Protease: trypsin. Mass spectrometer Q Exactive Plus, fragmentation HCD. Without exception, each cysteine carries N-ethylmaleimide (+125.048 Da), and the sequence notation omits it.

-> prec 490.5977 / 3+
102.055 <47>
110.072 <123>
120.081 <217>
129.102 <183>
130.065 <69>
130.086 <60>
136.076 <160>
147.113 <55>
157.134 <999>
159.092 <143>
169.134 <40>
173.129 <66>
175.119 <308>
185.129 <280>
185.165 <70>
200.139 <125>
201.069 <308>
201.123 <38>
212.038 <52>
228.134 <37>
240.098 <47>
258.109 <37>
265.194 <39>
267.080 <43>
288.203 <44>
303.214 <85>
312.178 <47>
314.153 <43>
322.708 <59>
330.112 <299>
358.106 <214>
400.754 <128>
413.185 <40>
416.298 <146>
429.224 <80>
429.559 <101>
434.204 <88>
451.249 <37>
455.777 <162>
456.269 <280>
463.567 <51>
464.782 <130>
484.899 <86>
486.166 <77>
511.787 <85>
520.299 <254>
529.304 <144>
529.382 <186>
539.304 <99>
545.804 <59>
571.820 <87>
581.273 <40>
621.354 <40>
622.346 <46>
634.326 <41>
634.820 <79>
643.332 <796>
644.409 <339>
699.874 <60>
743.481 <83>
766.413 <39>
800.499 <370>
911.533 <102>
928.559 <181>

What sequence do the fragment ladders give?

The neutral mass is 1468.771 Da for the 3+ precursor at m/z 490.5977.

y-ion ladder, read starting at the C-terminus, from H2O plus a proton (19.018):
y1 175.119: +156.101 = R
y2 303.214: +128.095 = K
y3 416.298: +113.084 = L/I
y4 529.382: +113.084 = L/I
y5 644.409: +115.027 = D
y6 743.481: +99.072 = V
y7 800.499: +57.018 = G
y8 928.559: +128.060 = Q
Last y ion to whole peptide (MH+): 541.22 = a gap, not read here

The b ladder begins at 1.007 (a proton) and is read from the N-terminus:
b2 185.129: +184.122 = a gap consistent with A + L/I
b3 413.185: +228.056 = C(+125.05)

Between the cleavages of b 413.185 and y 928.559, by the precursor mass: 129.04 = E

Sequence with mass gaps: [gap 184.122]CEQGVDLLKR. Read L as L or I.

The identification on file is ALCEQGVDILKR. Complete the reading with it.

184.122 = AL (calculated 184.121)
The whole peptide comes to 1468.771 Da, against 1468.771 measured.

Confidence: very strong, 99%
Interpreted peaks: 102.055 is imm E; 157.134 is a2; 175.119 is y1; 185.129 is b2; 200.139 is y3-NH3^2; 240.098 is EQ-H2O internal; 258.109 is EQ internal; 265.194 is y4^2; 303.214 is y2; 322.708 is y5^2; 330.112 is CE-CO internal; 358.106 is CE internal; 400.754 is y7^2; 413.185 is b3; 416.298 is y3; 429.224 is y10^3; 429.559 is y10^3 iso1; 455.777 is y8-H2O^2; 456.269 is y8-NH3^2; 464.782 is y8^2; 486.166 is CEQ internal; 520.299 is y9-H2O^2; 529.304 is y9^2; 529.382 is y4; 634.326 is y10-H2O^2; 634.820 is y10-NH3^2; 643.332 is y10^2; 644.409 is y5; 699.874 is y11^2; 743.481 is y6; 800.499 is y7; 911.533 is y8-NH3; 928.559 is y8